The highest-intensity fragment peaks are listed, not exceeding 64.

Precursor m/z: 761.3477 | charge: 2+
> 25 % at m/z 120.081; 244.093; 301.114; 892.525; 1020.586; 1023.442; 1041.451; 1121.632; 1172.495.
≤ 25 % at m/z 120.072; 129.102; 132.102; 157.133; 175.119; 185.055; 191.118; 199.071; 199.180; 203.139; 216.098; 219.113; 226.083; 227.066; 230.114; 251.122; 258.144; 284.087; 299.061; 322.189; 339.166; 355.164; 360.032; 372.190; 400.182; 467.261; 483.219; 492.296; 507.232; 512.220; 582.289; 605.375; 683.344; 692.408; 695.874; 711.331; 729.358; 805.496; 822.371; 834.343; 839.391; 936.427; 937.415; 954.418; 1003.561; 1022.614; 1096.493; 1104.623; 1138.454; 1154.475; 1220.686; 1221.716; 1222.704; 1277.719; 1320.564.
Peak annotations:
| m/z | ion |
|---|---|
| 120.081 | immonium F |
| 132.102 | y1 |
| 203.139 | y2 |
| 339.166 | b3 |
| 467.261 | b4 |
| 512.220 | b9-H2O^2 |
| 582.289 | b5 |
| 711.331 | b6 |
| 822.371 | b7-NH3 |
| 839.391 | b7 |
| 954.418 | b8 |
| 1023.442 | b9-H2O |
| 1041.451 | b9 |
| 1154.475 | b10-H2O |
| 1172.495 | b10 |
Leading candidate: [Gln->pyro-Glu]-QINKDEQDSMFAL
Confidence: secure
Monoisotopic mass: 1520.6817 Da; Mass error: -0.6 ppm; Share of listed intensity explained: 34%; Backbone bonds with an ion: 10 of 12

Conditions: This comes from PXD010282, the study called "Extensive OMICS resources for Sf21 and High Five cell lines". The study's record names Spodoptera frugiperda and Trichoplusia ni. For digestion, trypsin was used. Fragment m/z values are singly charged equivalents where a charge could be assigned, and as recorded otherwise.